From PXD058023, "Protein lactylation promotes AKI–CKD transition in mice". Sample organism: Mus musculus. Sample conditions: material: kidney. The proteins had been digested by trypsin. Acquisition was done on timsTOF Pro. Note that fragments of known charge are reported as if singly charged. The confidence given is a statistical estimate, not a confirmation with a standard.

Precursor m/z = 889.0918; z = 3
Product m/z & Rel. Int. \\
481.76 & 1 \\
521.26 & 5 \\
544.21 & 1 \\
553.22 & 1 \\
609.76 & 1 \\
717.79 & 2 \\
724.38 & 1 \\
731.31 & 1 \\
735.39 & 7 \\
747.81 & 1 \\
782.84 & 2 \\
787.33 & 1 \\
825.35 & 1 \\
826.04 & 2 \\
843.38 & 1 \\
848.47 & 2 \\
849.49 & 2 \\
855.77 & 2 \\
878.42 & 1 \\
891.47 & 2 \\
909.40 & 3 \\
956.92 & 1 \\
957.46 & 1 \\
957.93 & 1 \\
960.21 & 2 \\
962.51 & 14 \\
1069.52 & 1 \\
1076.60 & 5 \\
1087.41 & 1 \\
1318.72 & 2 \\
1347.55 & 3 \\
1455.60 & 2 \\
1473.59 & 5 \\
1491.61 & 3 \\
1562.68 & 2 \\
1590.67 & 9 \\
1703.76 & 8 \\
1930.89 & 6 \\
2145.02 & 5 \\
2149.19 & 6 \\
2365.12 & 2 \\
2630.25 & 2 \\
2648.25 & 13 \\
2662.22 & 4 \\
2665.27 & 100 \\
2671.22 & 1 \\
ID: EGNDLYHEM(ox)IESGVINLK(hib)DATSK
Certainty: 0.90
Formula: C113H181N29O43S; Theoretical neutral mass: 2664.2589 Da; Share of listed intensity explained: 77%; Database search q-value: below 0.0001; Protein's organism: Mus musculus; Precursor neutral mass: 2664.254 Da
What each peak is:
521.26 → y5
735.39 → y6
848.47 → y7
962.51 → y8
481.76 → y8^2
1318.72 → y12
724.38 → y13^2
553.22 → b9^2
609.76 → b10^2
1347.55 → b11
717.79 → b12^2
1491.61 → b13
1590.67 → b14
1703.76 → b15
909.40 → b16^2
1930.89 → b17
2145.02 → b18
1087.41 → b9-H2O
544.21 → b9-H2O^2
1473.59 → b13-H2O
787.33 → b14-NH3^2
843.38 → b15-H2O^2
1562.68 → a14
2665.27 → prec